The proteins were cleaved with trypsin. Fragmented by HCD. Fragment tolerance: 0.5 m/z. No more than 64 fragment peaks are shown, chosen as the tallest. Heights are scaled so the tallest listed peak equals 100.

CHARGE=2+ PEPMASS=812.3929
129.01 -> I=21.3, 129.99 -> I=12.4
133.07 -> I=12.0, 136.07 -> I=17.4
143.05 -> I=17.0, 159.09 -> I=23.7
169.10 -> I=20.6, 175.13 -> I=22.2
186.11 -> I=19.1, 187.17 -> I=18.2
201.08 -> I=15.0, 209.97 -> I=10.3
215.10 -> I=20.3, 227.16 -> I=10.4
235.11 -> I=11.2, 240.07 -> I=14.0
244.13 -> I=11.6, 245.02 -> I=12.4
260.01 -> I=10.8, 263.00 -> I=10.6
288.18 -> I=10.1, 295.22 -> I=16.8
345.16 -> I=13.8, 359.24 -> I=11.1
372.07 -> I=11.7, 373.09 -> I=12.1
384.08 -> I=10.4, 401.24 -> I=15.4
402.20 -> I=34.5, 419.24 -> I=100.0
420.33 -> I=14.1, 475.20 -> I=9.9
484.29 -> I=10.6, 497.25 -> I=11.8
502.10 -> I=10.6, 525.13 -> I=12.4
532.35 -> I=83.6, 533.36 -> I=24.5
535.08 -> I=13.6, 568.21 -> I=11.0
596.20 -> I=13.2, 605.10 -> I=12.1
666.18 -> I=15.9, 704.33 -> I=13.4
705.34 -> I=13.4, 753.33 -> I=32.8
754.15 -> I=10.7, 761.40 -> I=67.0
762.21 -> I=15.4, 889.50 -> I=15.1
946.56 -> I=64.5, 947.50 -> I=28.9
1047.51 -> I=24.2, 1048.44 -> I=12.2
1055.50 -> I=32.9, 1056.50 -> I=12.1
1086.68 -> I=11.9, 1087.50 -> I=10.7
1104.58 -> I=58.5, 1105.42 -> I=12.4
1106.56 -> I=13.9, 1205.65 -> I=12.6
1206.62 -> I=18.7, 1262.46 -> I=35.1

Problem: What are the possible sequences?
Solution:
* VDFGTGTGQGGDIPFR (99%)

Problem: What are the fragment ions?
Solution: 175.13 y1+ | 532.35 y4+ | 704.33 y6+ | 761.40 y7+ | 889.50 y8+ | 946.56 y9+ | 1047.51 y10+ | 1104.58 y11+ | 1205.65 y12+ | 1262.46 y13+ | 215.10 b2+ | 401.24 b4-H2O+ or y3-H2O+ | 419.24 y3+ or b4+ | 533.36 y4+ isotope | 762.21 y7+ isotope | 947.50 y9+ isotope | 1048.44 y10+ isotope | 1105.42 y11+ isotope

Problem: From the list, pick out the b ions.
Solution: b2.

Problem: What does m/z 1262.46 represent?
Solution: The peak at m/z 1262.46 is the ion y13+, which here means the last 13 residues (GTGTGQGGDIPFR), charge 1+.

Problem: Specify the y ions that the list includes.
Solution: y1, y4, y6, y7, y8, y9, y10, y11, y12 and y13.